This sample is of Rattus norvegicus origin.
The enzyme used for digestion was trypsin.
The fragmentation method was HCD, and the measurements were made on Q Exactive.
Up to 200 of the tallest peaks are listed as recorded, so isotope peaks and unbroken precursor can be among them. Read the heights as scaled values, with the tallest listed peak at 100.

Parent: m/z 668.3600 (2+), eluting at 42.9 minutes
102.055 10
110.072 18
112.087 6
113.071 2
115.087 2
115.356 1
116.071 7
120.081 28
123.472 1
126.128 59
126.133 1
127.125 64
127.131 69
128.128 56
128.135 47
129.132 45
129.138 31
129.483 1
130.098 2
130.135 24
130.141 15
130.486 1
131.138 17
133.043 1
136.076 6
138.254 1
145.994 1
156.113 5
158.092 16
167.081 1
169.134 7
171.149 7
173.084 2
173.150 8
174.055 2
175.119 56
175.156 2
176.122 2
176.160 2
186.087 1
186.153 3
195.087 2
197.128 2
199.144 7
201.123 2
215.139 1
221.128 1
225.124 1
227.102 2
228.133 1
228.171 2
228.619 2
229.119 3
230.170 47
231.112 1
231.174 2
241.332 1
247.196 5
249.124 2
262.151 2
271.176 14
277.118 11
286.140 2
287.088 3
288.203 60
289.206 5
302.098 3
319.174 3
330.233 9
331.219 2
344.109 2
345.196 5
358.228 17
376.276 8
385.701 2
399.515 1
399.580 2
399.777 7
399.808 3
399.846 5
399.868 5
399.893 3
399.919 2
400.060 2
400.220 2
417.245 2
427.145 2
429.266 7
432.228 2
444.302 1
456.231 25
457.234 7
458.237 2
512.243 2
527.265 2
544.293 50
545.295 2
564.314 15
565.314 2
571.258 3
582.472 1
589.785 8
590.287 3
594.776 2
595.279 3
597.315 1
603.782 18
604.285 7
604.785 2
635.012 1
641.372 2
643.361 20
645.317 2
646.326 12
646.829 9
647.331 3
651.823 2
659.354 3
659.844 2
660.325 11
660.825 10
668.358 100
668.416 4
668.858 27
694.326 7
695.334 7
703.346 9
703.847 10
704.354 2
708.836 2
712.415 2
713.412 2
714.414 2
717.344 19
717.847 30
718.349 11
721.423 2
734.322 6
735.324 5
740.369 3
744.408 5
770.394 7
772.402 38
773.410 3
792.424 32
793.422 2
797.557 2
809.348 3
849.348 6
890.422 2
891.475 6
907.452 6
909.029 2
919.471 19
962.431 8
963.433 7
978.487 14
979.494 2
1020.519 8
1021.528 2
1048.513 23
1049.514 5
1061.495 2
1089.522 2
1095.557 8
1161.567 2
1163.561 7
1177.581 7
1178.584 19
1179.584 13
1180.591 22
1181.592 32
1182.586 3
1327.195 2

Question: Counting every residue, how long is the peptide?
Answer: Its length is 9 residues.

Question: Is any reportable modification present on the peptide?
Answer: Yep: a TMT 6/10/11-plex tag on the N-terminus.

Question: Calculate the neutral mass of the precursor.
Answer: 1334.705 Da = 2 × (m/z − 1.00728).

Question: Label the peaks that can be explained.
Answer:
mz,ion
175.119,y1
288.203,y2
417.245,y3
564.314,y4
792.424,y6
907.452,y7
978.487,y8
358.228,b1
429.266,b2
544.293,b3
643.361,b4
772.402,b5
919.471,b6
1048.513,b7
158.092,y1-NH3
271.176,y2-NH3
400.220,y3-NH3
890.422,y7-NH3
527.265,b3-NH3
330.233,a1
744.408,a5
891.475,a6
1020.519,a7
659.354,parent-H2O 2+
659.844,parent-NH3 2+
668.358,parent 2+
201.123,VE-CO internal
229.119,VE internal
249.124,EF-CO internal
277.118,EF internal
286.140,ADV internal
102.055,imm. E
112.087,imm. R-NH3
120.081,imm. F
230.170,intact tag
126.128,reporter
126.133,reporter
127.125,reporter
127.131,reporter
128.128,reporter
128.135,reporter
129.132,reporter
129.138,reporter
130.135,reporter
130.141,reporter
131.138,reporter
176.122,y1 13C
231.174,intact tag 13C
289.206,y2 13C
545.295,b3 13C
565.314,y4 13C
668.858,parent 2+ 13C
773.410,b5 13C
793.422,y6 13C
979.494,y8 13C
1021.528,a7 13C
1049.514,b7 13C

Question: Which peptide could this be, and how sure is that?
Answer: [TMT6plex]-QADVEFELR
Probability correct: 0.99

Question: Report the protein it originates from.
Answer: MICAL-like protein 1 (Micall1, D3ZQL6), residues 747 to 755.

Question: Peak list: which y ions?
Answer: y1, y2, y3, y4, y6, y7 and y8.